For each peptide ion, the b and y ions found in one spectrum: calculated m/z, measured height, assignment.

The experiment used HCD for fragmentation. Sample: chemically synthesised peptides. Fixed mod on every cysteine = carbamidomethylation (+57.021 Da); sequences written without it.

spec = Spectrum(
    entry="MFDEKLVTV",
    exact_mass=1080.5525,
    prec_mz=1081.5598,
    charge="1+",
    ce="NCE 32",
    msms=[
    (219.134, 2, "y2"),
    (279.116, 16, "b2"),
    (394.143, 44, "b3"),
    (523.186, 40, "b4"),
    (559.381, 7, "y5"),
    (651.281, 27, "b5"),
    (688.424, 3, "y6"),
    (764.365, 100, "b6"),
    (803.451, 1, "y7"),
    (863.433, 47, "b7"),
    (964.481, 7, "b8")
]
)

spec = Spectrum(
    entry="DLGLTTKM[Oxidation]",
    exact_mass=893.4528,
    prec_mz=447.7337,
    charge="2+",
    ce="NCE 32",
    msms=[
    (166.053, 59, "y1"),
    (229.118, 80, "b2"),
    (286.140, 73, "b3"),
    (294.148, 82, "y2"),
    (395.196, 46, "y3"),
    (399.224, 3, "b4"),
    (496.244, 83, "y4"),
    (609.328, 18, "y5"),
    (666.349, 100, "y6")
]
)

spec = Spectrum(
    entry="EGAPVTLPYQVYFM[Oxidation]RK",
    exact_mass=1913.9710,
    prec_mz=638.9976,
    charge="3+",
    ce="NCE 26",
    msms=[
    (187.071, 13, "b2"),
    (258.108, 8, "b3"),
    (454.230, 2, "b5"),
    (494.258, 1, "y7^2"),
    (597.318, 3, "y4"),
    (624.316, 60, "y9^2"),
    (680.858, 19, "y10^2"),
    (731.382, 100, "y11^2"),
    (760.381, 6, "y5"),
    (780.916, 26, "y12^2"),
    (829.442, 61, "y13^2"),
    (859.449, 5, "y6"),
    (864.961, 3, "y14^2"),
    (893.471, 3, "y15^2"),
    (1247.624, 9, "y9")
]
)